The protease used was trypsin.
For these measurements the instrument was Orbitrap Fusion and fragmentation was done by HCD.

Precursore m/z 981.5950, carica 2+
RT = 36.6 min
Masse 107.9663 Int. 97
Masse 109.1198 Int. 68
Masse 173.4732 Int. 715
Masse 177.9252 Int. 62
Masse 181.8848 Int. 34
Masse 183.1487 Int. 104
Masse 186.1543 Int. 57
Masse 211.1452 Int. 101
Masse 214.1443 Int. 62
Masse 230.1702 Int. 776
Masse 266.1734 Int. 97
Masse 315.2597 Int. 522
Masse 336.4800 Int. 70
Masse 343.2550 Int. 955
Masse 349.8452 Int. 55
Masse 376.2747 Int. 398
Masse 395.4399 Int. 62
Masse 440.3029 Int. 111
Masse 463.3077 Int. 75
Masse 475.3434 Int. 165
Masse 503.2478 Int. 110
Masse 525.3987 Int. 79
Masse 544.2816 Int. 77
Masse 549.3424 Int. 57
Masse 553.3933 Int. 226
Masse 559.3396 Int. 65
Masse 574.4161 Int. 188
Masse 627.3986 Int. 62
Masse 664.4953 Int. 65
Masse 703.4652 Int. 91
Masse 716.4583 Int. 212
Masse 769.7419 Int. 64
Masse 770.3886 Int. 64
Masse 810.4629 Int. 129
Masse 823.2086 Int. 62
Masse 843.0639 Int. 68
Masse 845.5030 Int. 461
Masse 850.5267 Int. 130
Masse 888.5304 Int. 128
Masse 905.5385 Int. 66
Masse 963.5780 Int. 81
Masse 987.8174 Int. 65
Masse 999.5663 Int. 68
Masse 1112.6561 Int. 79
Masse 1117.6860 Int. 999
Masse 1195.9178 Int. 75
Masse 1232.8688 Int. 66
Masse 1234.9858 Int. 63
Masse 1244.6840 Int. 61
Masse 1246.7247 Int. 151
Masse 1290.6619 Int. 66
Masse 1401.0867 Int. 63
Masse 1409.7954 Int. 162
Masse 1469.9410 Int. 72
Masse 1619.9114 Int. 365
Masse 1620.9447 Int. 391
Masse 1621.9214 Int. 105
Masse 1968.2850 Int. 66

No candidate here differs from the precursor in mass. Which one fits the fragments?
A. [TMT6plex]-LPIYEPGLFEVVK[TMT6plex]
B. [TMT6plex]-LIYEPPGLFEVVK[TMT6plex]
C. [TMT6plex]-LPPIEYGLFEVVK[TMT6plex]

Pick A, [TMT6plex]-LPIYEPGLFEVVK[TMT6plex]. Ion types: b and y; matched: 18 for A, 13 for B and 11 for C.

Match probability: 0.99
Assigned peaks:
376.27  y1
475.34  y2
574.42  y3
703.47  y4
850.53  y5
1117.69  y8
559.34  y8++
1246.72  y9
1409.80  y10
1619.91  y12
810.46  y12++
343.26  b1
440.30  b2
553.39  b3
716.46  b4
845.50  b5
999.57  b7
1112.66  b8
315.26  a1
525.40  a3
183.15  internal PI-CO
211.15  internal PI
503.25  internal PIYE
544.28  internal PGLFE
230.17  cleaved tag